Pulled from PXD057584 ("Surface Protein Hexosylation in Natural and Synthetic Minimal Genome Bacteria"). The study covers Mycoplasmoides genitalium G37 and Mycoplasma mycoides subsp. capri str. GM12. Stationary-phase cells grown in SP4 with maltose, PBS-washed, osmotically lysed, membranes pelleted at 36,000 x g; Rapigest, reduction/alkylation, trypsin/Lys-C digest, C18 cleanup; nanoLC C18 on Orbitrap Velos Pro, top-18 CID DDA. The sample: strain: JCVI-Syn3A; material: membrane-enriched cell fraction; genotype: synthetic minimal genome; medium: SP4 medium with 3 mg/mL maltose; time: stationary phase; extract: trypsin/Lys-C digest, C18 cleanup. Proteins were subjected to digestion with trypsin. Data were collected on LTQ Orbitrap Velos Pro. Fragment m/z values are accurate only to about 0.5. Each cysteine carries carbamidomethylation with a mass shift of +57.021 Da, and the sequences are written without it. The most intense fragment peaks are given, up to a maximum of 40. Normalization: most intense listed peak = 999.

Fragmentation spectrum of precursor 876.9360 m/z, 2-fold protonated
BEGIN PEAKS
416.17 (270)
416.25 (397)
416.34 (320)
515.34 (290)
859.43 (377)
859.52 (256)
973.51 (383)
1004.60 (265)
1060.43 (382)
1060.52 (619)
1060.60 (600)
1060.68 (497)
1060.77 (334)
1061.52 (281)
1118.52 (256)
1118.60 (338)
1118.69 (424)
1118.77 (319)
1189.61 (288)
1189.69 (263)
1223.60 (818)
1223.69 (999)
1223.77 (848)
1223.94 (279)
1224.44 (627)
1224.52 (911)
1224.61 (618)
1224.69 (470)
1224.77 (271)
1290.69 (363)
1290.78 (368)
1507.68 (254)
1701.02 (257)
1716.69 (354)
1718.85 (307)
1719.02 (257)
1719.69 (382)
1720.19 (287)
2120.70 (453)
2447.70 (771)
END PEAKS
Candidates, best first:
  IDTSIYSDDEVVQLR: 90%
PTMs: none
Molecular formula: C75H121N19O29
Precursor mass error: -0.2 ppm
Bonds covered: 5 of 14
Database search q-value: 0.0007
Observed mass: 1751.857 Da
Interpreted peaks:
416.25  y3 +QLR
515.34  y4 +V
973.51  y8
1060.52  y9 +S
1223.69  y10 +Y
1507.68  y13-NH3